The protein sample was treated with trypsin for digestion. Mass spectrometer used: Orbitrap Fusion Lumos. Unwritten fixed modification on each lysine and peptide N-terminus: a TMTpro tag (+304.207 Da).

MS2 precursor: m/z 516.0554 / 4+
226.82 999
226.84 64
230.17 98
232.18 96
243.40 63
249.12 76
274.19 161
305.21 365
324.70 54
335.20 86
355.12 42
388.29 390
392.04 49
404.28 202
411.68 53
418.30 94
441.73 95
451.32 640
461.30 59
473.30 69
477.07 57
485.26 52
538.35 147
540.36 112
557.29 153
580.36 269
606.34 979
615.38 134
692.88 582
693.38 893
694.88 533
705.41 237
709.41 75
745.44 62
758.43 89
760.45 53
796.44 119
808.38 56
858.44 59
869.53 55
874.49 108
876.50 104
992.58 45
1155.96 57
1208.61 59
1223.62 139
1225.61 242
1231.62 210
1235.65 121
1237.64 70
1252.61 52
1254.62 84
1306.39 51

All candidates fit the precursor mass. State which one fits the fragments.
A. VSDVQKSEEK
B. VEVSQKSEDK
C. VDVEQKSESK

VSDVQKSEEK, choice A. Count of matched b and y ions: 6 for A, 2 for B and 3 for C.

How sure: 99%
Peak identities: [(305.21, "whole tag"), (404.28, "b1"), (451.32, "y1"), (473.30, "b2-H2O"), (580.36, "y2"), (606.34, "b3"), (705.41, "b4"), (796.44, "y4")]